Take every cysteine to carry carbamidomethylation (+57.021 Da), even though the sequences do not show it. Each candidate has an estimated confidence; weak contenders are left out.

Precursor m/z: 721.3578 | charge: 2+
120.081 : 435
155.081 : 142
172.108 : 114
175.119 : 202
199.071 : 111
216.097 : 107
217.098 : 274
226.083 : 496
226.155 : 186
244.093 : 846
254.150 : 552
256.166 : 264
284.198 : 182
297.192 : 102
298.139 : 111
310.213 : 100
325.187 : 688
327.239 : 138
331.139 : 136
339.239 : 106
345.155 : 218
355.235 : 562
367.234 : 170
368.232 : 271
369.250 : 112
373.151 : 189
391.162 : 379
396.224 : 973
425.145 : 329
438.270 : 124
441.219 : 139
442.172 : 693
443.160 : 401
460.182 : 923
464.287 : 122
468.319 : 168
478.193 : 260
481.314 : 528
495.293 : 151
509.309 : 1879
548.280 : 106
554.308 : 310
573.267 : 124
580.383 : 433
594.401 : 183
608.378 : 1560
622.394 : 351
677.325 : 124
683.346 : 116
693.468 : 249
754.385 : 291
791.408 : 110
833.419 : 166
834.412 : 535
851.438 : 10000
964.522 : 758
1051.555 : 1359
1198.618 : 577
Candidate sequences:
1. ENFSIPAELHER | 99%
Modifications: none; Mass error: +0.9 ppm; Explained intensity: 59%; Backbone bonds with an ion: 9 of 11; Protein: Uncharacterized protein LOC113495595 isoform X1 (LOC113495595, A0A7E5VPD6); Residues: 40-51; Taxon: Trichoplusia ni; Observed mass: 1440.701 Da
Annotated peaks:
imm F	120.081
y1	175.119
a2	216.097
b2-H2O	226.083
b2	244.093
int PAE	298.139
b3-H2O	373.151
b3	391.162
y3	441.219
b4-H2O	460.182
b4	478.193
int PAELH	548.280
y4	554.308
b5-H2O	573.267
int PAELHE	677.325
y5	683.346
y6	754.385
y7-H2O	833.419
y7-NH3	834.412
y7	851.438
y8	964.522
y9	1051.555
y10	1198.618

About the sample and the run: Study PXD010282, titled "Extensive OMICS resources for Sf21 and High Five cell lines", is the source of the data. The study's record names Spodoptera frugiperda and Trichoplusia ni. Recorded for this sample: strain: High Five; material: cells; extract: tryptic peptides, high pH reversed-phase prefractionated; method: MaxQuant Andromeda peak list, HCD FTMS. Enzymatic digestion was performed using trypsin. Fragments with a clear isotope pattern were recalculated as singly charged ions.